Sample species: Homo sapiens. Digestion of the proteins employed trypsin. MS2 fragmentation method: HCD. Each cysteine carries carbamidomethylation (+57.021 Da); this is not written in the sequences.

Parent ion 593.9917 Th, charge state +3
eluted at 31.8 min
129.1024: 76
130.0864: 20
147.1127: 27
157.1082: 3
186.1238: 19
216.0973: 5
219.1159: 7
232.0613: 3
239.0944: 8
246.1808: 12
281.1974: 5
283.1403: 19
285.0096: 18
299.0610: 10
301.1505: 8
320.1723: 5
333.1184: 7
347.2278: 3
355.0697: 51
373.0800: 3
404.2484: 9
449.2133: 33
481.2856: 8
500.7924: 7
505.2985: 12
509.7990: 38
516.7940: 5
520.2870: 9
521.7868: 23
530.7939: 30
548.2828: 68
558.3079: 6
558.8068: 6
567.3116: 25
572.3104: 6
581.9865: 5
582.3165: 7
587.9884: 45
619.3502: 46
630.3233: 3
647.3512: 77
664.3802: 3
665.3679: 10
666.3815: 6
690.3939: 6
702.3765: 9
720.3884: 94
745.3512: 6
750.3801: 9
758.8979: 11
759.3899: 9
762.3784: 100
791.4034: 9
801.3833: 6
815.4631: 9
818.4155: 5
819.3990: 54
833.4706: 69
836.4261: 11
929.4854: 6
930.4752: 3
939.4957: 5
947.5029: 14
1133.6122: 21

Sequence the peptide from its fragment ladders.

The uncharged mass of the precursor at m/z 593.9917 (3+) is 1778.953 Da.

The y ladder begins at 19.018 (water plus a proton) and is read from the C-terminus:
y1 147.1127: +128.0949 = K
y2 246.1808: +99.0681 = V
y3 347.2278: +101.0470 = T
y4 404.2484: +57.0206 = G
y5 505.2985: +101.0501 = T
y7 720.3884: +215.0899 = a gap (could be N + T, or Q + S, in either order)
y8 833.4706: +113.0822 = L/I
y(n) 1133.6122: +300.1416 = a gap (could be H + Y, or N + W, in either order)
Final y -> MH+: 646.35 = residues not identified by this step

b series, N-terminal end first, starting from the mass of a proton (1.007):
b2 320.1723: +319.1650 = a gap (could be R + Y, in either order)
b3 449.2133: +129.0410 = E
b4 548.2828: +99.0695 = V
b5 647.3512: +99.0684 = V
b6 762.3784: +115.0272 = perhaps D
b7 819.3990: +57.0206 = G
b8 947.5029: +128.1039 = K

Result: <319.1650>EVV<115.0272>GKL<215.0899>TGTVK, incomplete where a mass is shown. Read L as L or I.

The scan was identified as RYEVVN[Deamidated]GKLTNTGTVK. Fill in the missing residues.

The gap of 319.1650 is RY, calculated 319.164.
The gap of 115.0272 is N[Deamidated], calculated 115.027.
The gap of 215.0899 is TN, calculated 215.091.
Peptide mass: 1778.953 Da (calculated).

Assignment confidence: almost certain
Fragment matches: [(129.1024, "y1-18"), (130.0864, "y1-17"), (147.1127, "y1"), (186.1238, "int GK"), (216.0973, "int TN"), (246.1808, "y2"), (301.1505, "int N[Deamidated]GK"), (320.1723, "b2"), (347.2278, "y3"), (404.2484, "y4"), (449.2133, "b3"), (481.2856, "y9^2"), (500.7924, "y10-18^2"), (505.2985, "y5"), (509.7990, "y10^2"), (520.2870, "a4"), (521.7868, "b9-18^2"), (530.7939, "b9^2"), (548.2828, "b4"), (558.3079, "y11-18^2"), (558.8068, "y11-18^2 isotope"), (567.3116, "y11^2"), (572.3104, "b10-18^2"), (587.9884, "prec-18^3"), (630.3233, "b5-17"), (647.3512, "b5"), (666.3815, "y13^2"), (702.3765, "y7-18"), (720.3884, "y7"), (745.3512, "b6-17"), (758.8979, "b14-18^2"), (759.3899, "b14-17^2"), (762.3784, "b6"), (791.4034, "a7"), (801.3833, "b7-18"), (815.4631, "y8-18"), (819.3990, "b7"), (833.4706, "y8"), (929.4854, "b8-18"), (930.4752, "b8-17"), (947.5029, "b8"), (1133.6122, "y11")]